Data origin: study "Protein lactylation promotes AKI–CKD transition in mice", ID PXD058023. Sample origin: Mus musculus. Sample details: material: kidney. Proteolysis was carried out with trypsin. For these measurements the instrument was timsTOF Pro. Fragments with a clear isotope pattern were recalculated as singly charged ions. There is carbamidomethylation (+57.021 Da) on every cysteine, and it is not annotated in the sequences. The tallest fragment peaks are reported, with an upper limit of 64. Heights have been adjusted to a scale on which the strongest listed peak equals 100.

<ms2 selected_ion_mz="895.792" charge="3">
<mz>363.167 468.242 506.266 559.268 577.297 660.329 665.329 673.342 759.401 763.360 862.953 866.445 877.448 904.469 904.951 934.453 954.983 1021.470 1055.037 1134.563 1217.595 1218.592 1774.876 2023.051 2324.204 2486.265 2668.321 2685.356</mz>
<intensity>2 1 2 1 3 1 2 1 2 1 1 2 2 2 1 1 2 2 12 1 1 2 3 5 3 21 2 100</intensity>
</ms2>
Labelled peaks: 934.453: y9, 1021.470: y10, 1217.595: y12, 673.342: y13 2+, 904.469: y17 2+, 954.983: y18 2+, 1055.037: y20 2+, 2486.265: y22, 363.167: b3, 577.297: b4, 468.242: b8 2+, 759.401: b6-H2O, 2685.356: p
Leading candidate: AQYK(hib)SLTGIEYKPVSATGAEDKDK
Match probability: 40%
Neutral mass: 2684.354 Da